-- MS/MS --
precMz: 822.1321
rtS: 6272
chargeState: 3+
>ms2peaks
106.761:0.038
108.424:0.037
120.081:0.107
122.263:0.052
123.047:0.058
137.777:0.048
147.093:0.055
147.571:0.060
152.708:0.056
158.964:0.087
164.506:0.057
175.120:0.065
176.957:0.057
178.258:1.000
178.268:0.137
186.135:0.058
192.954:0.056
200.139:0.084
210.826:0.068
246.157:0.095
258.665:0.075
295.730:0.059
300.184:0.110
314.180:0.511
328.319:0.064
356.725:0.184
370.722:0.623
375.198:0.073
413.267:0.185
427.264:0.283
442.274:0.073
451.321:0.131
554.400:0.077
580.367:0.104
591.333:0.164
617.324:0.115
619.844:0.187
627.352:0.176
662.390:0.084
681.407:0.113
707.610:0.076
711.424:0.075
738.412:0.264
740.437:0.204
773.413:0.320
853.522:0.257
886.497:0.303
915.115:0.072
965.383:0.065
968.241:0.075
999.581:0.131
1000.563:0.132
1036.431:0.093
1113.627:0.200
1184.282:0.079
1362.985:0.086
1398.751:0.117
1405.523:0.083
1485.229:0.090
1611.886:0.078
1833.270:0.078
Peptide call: (+304.21)-HGQLIVNDGINLLGVLEEAR
Probability correct: 0.99
Modifications: a TMTpro tag on the N-terminus
Molecular formula: C102[13C]7H183N29[15N]2O33
Calculated mass: 2463.3770 Da
Share of listed intensity explained: 47%
Bond coverage: 15 of 19
Source protein: BTB/POZ domain-containing protein KCTD9 (Kctd9, Q80UN1)
Species: Mus musculus
Order taken from the database: G2-Q3, V6-N7, G14-V15, L16-E17
Fragment assignments:
175.120 → y1
246.157 → y2
314.180 → b3++
370.722 → b4++
375.198 → y3
427.264 → b5++
442.274 → b1
591.333 → b8++
617.324 → y5
619.844 → b9++
627.352 → b3
740.437 → b4
773.413 → y7
853.522 → b5
886.497 → y8
999.581 → y9
1113.627 → y10
1398.751 → y13
1611.886 → y15

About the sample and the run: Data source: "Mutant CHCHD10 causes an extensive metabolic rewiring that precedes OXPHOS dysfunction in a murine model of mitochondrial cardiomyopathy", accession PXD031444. Sample from Mus musculus. The sample: material: heart. Digestion: trypsin. The peptide ions were fragmented by HCD; the mass spectrometer was Orbitrap Fusion Lumos.